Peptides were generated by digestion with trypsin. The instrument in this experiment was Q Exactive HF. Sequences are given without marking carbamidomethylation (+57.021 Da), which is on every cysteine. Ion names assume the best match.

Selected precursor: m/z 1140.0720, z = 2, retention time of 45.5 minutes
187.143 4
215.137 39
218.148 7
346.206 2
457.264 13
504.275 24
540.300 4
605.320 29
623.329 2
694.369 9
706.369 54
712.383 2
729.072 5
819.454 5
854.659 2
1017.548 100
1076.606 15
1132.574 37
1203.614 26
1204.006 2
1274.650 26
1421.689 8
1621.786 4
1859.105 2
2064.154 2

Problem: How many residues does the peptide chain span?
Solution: The peptide is 22 residues long.

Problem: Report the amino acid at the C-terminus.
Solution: Lysine (K)

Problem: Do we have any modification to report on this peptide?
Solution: Yes, the peptide has oxidation on M9.

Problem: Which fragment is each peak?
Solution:
| m/z | ion |
|---|---|
| 218.15 | y2 |
| 346.21 | y3 |
| 504.28 | y5 |
| 605.32 | y6 |
| 706.37 | y7 |
| 819.45 | y8 |
| 1017.55 | y10 |
| 1132.57 | y11 |
| 1203.61 | y12 |
| 1274.65 | y13 |
| 1421.69 | y14 |
| 215.14 | b2 |
| 457.26 | b4 |
| 540.30 | b5-H2O |
| 712.38 | b7-H2O |
| 187.14 | a2 |

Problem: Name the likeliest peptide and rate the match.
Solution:
- TLLETTAQM(+15.99)AADPTLTTSAQAK - almost certain

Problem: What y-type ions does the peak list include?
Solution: y2, y3, y5, y6, y7, y8, y10, y11, y12, y13 and y14.

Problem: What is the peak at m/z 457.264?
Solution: That peak, m/z 457.264, is b4: the first 4 residues (TLLE), charge 1+.

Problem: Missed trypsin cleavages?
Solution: Missed sites: 0.